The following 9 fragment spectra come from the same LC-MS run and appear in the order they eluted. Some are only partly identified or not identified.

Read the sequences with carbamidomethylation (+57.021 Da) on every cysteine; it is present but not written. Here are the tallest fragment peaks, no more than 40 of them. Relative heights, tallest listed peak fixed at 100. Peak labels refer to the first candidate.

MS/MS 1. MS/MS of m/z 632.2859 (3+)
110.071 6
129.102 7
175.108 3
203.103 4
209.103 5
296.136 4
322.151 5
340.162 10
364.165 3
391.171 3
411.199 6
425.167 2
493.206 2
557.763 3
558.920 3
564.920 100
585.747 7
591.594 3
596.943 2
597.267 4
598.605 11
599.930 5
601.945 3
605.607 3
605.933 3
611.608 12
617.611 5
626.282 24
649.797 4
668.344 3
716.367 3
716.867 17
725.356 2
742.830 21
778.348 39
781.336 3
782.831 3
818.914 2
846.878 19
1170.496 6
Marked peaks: 364.165 is y3, 493.206 is y4, 781.336 is y6, 391.171 is y6 2+, 1170.496 is y9, 585.747 is y9 2+, 649.797 is y10 2+, 742.830 is y12 2+, 778.348 is y13 2+, 846.878 is y14 2+, 564.920 is y14 3+, 598.605 is y15 3+, 203.103 is b2, 340.162 is b3, 411.199 is b4, 597.267 is b6, 725.356 is b7, 557.763 is b10 2+, 129.102 is y1-H2O, 322.151 is b3-H2O, 175.108 is a2, 626.282 is precursor-H2O 3+, 209.103 is HA internal, 110.071 is Imm-H
Match: TTHAGEKPYECKECGK
Assignment confidence: secure, 99%
PTMs: only the fixed ones
Calculated mass: 1893.8349 Da
Matched intensity: 80%

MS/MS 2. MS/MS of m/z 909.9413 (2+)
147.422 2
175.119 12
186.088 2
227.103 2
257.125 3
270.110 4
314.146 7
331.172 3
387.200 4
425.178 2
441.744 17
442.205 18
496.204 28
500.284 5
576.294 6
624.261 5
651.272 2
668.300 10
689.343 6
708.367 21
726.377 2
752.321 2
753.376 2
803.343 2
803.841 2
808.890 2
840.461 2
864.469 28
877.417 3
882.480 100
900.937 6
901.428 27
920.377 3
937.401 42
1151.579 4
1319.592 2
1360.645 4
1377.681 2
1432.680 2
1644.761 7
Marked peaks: 175.119 is y1, 387.200 is y3, 500.284 is y4, 882.480 is y7, 1151.579 is y10, 576.294 is y10 2+, 1377.681 is y12, 689.343 is y12 2+, 753.376 is y13 2+, 186.088 is b2, 314.146 is b3, 442.205 is b4, 668.300 is b6, 937.401 is b9, 1319.592 is b12, 1432.680 is b13, 1644.761 is b15, 864.469 is y7-H2O, 1360.645 is y12-NH3, 808.890 is y14-NH3 2+, 425.178 is b4-NH3, 651.272 is b6-NH3, 920.377 is b9-NH3, 900.937 is precursor-H2O 2+, 901.428 is precursor-NH3 2+, 227.103 is PE internal, 257.125 is QQ internal, 270.110 is PGD internal, 496.204 is PEPGD internal, 708.367 is PREIPD internal
Match: NAQQPEPGDPREIPDR
Assignment confidence: secure, 99%
PTMs: none
Calculated mass: 1817.8656 Da
Matched intensity: 91%

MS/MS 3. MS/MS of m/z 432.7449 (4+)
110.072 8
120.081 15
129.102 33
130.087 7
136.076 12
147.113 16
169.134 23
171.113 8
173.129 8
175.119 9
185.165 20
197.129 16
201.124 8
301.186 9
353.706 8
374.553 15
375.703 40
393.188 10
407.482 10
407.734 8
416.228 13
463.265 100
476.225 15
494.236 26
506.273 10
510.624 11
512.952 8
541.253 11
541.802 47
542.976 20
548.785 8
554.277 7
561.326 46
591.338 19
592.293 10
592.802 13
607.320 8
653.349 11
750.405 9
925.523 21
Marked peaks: 147.113 is y1, 301.186 is y3, 925.523 is y9, 463.265 is y9 2+, 561.326 is y11 2+, 374.553 is y11 3+, 510.624 is y15 3+, 542.976 is y16 3+, 407.482 is y16 4+, 494.236 is b5, 607.320 is b6, 129.102 is y1-H2O, 130.087 is y1-NH3, 476.225 is b5-H2O, 171.113 is a2, 169.134 is PV-CO internal, 197.129 is PV internal, 393.188 is PSAH internal, 506.273 is PSAHI internal, 110.072 is Imm-H, 407.734 is y16 4+ M+1
Match: TPSAHIPVPAQRATPGK
Assignment confidence: probable, 90%
PTMs: none
Calculated mass: 1726.9479 Da
Matched intensity: 61%

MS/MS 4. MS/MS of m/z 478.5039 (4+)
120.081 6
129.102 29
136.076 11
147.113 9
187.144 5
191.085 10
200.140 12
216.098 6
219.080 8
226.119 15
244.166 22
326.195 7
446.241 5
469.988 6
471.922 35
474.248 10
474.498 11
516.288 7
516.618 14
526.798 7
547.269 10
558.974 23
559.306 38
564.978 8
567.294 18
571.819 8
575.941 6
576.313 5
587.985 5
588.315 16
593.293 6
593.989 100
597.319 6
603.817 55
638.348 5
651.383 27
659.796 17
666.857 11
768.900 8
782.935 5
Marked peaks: 147.113 is y1, 244.166 is y2, 651.383 is y6, 326.195 is y6 2+, 526.798 is y9 2+, 782.935 is y13 2+, 564.978 is y14 3+, 593.989 is y15 3+, 219.080 is b2, 129.102 is y1-H2O, 191.085 is a2, 474.248 is precursor-NH3 4+, 474.498 is precursor-NH3 4+ M+1
Match: MSQQKQQSWKPPNVPK
Assignment confidence: probable, 90%
PTMs: none
Calculated mass: 1909.9833 Da
Matched intensity: 41%

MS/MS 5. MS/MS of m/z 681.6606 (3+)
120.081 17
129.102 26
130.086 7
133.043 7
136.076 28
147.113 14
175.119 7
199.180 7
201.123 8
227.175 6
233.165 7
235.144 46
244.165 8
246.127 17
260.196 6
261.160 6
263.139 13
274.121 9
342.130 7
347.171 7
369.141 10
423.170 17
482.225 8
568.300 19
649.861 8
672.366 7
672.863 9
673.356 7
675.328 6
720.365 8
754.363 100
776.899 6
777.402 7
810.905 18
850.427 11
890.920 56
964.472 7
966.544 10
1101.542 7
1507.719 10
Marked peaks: 147.113 is y1, 260.196 is y2, 850.427 is y6, 964.472 is y7, 1507.719 is y12, 754.363 is y12 2+, 810.905 is y13 2+, 890.920 is y14 2+, 263.139 is b2, 423.170 is b3, 129.102 is y1-H2O, 130.086 is y1-NH3, 235.144 is a2, 233.165 is FL-CO internal, 246.127 is CI-CO internal, 261.160 is FL internal, 274.121 is CI internal, 120.081 is Imm-F, 133.043 is Imm-C(cam), 136.076 is Imm-Y
Match: YVCIPGCTKNPCWFLK
Assignment confidence: probable, 90%
PTMs: only the fixed ones
Calculated mass: 2041.9576 Da
Matched intensity: 72%

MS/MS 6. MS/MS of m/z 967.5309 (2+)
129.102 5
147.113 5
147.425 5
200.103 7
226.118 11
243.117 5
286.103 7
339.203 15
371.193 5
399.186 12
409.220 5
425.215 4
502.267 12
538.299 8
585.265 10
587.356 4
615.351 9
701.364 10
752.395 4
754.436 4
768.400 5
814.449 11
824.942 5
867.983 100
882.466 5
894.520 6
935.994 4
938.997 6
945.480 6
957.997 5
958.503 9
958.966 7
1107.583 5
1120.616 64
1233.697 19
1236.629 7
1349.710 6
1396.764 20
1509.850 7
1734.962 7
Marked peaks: 409.220 is y3, 894.520 is y7, 1120.616 is y9, 1233.697 is y10, 1396.764 is y11, 1509.850 is y12, 1734.962 is y14, 867.983 is y14 2+, 200.103 is b2, 425.215 is b4, 538.299 is b5, 701.364 is b6, 814.449 is b7, 226.118 is QP internal, 339.203 is PQL internal, 502.267 is PQLY internal, 615.351 is PQLYL internal
Match: AQPQLYLPEPFKIAYR
Assignment confidence: probable, 90%
PTMs: none
Calculated mass: 1933.0462 Da
Matched intensity: 70%

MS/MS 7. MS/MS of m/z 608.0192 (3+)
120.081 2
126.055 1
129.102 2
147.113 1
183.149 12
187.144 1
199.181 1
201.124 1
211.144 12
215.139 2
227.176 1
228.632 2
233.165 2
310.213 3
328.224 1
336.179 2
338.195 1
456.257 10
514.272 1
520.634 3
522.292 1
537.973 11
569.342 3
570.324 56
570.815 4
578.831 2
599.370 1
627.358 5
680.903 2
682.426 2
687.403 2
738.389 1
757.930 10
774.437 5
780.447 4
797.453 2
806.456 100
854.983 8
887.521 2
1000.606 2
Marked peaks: 456.257 is y4, 228.632 is y4 2+, 569.342 is y5, 682.426 is y6, 757.930 is y13 2+, 806.456 is y14 2+, 537.973 is y14 3+, 854.983 is y15 2+, 570.324 is y15 3+, 211.144 is b2, 514.272 is b9 2+, 570.815 is b10 2+, 627.358 is b11 2+, 578.831 is y10-H2O 2+, 797.453 is y14-H2O 2+, 183.149 is a2, 187.144 is TL-CO internal, 199.181 is LL-CO internal, 215.139 is TL internal, 227.176 is LL internal, 310.213 is TLL-H2O internal, 328.224 is TLL internal, 120.081 is Imm-F
Match: IPPPSRMFTLLLPSPR
Assignment confidence: probable, 90%
PTMs: none
Calculated mass: 1821.0335 Da
Matched intensity: 88%

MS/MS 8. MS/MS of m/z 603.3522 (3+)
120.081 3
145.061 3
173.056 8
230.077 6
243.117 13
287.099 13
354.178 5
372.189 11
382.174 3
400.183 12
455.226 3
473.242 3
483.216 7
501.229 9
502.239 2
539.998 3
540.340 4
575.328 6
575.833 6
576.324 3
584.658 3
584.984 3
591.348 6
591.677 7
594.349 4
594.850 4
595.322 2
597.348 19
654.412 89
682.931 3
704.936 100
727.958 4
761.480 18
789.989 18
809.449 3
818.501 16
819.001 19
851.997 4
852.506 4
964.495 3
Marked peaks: 654.412 is y11 2+, 704.936 is y12 2+, 761.480 is y13 2+, 789.989 is y14 2+, 818.501 is y15 2+, 173.056 is b2, 230.077 is b3, 287.099 is b4, 400.183 is b5, 501.229 is b6, 540.340 is y9-H2O 2+, 382.174 is b5-H2O, 483.216 is b6-H2O, 145.061 is a2, 372.189 is a5, 597.348 is precursor-H2O 3+, 819.001 is y15 2+ M+1
Match: DGGGLTPLELLLRQLGR
Assignment confidence: probable, 90%
PTMs: none
Calculated mass: 1807.0316 Da
Matched intensity: 78%

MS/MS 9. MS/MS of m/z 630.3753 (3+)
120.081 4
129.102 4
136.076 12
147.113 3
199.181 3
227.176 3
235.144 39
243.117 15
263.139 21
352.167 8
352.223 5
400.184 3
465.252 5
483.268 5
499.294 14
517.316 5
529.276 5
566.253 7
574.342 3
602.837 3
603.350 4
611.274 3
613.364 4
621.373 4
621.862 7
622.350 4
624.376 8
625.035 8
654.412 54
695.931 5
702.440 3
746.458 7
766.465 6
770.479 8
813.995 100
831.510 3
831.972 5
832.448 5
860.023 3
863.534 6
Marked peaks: 770.479 is y14 2+, 813.995 is y15 2+, 863.534 is y16 2+, 263.139 is b2, 235.144 is a2, 624.376 is precursor-H2O 3+, 199.181 is LL-CO internal, 227.176 is LL internal, 136.076 is Imm-Y
Match: YVSGDDLLLLASLIKIR
Assignment confidence: uncertain, 60%

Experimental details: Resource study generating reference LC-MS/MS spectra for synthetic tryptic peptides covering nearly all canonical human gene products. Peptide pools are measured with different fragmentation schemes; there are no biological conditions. The sample: run type: standard. Precursors were fragmented using HCD. The sample consists of synthetic peptides.